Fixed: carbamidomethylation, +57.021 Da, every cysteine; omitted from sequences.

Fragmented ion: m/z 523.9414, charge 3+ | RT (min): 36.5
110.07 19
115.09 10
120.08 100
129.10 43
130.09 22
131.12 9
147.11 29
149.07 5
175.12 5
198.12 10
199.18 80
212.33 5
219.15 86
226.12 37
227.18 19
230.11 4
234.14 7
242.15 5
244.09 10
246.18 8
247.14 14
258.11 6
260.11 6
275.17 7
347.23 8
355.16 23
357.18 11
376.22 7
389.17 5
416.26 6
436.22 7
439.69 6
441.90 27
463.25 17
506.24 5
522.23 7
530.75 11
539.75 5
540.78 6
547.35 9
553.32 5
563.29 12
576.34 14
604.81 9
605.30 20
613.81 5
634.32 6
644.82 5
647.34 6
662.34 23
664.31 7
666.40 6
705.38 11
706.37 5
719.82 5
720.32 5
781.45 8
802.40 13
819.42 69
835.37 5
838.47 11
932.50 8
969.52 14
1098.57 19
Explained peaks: 147.11 [y1], 246.18 [y2], 347.23 [y3], 547.35 [y5], 781.45 [y7], 838.47 [y8], 969.52 [y9], 1098.57 [y10], 613.81 [y11^2+], 662.34 [y12^2+], 441.90 [y12^3+], 247.14 [b2], 129.10 [y1-18], 130.09 [y1-17], 666.40 [y6-18], 540.78 [y10-18^2+], 604.81 [y11-18^2+], 605.30 [y11-17^2+], 219.15 [a2], 198.12 [internal PQ-28], 226.12 [internal PQ], 230.11 [internal QE-28], 258.11 [internal QE], 355.16 [internal PQE], 110.07 [imm(H)], 120.08 [imm(F)]
Rank 1: FVPQEMGPHTVTVK (0.99)
Calculated mass: 1568.8021 Da
Precursor error: +0.2 ppm
Cleavages seen: 10 of 13
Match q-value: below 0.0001
Organism: Mus musculus
Apparently also in the isolation window: LINELSTQK, 2+, precursor 523.30. Ions: 227.18 [b2], 275.17 [y2], 376.22 [y3], 463.25 [y4], 576.34 [y5], 705.38 [y6], 819.42 [y7], 932.50 [y8]

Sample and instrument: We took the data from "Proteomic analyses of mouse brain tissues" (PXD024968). The sample is from Mus musculus. Tissue proteins run briefly into an SDS-PAGE gel, single band excised, trypsin digested; label-free shotgun LC-MS/MS on a Q Exactive HF; Mascot search against mouse SwissProt. The sample was digested using trypsin. Acquisition: HCD on Q Exactive HF.